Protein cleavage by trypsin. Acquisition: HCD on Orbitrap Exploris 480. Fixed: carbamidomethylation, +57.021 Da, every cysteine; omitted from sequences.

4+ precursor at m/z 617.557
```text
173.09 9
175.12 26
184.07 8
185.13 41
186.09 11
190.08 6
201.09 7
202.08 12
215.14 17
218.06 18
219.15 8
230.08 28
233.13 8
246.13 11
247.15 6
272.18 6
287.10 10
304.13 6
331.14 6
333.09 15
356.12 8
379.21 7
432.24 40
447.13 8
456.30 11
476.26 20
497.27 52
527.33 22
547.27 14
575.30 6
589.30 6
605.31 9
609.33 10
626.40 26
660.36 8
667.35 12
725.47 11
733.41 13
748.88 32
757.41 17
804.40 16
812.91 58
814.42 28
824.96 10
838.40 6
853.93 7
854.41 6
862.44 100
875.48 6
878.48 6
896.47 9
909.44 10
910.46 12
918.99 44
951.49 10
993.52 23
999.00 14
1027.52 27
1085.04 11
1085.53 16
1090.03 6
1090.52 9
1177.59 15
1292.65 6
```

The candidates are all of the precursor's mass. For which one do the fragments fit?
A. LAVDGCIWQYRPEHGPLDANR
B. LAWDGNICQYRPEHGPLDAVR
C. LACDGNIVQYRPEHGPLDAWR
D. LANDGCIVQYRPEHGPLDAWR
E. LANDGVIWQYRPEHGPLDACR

(D)

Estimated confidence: firm
Interpreted peaks:
- 175.12: y1
- 432.24: y3
- 547.27: y4
- 660.36: y5
- 757.41: y6
- 379.21: y6++
- 814.42: y7
- 951.49: y8
- 1177.59: y10
- 589.30: y10++
- 667.35: y11++
- 748.88: y12++
- 812.91: y13++
- 862.44: y14++
- 575.30: y14+++
- 918.99: y15++
- 999.00: y16++
- 1027.52: y17++
- 185.13: b2
- 804.40: y13-NH3++
- 853.93: y14-NH3++
- 186.09: int(AN)
- 202.08: int(ND-CO)
- 218.06: int(GC)
- 230.08: int(ND)
- 287.10: int(NDG)
- 331.14: int(GCI)
- 333.09: int(DGC)
- 447.13: int(NDGC)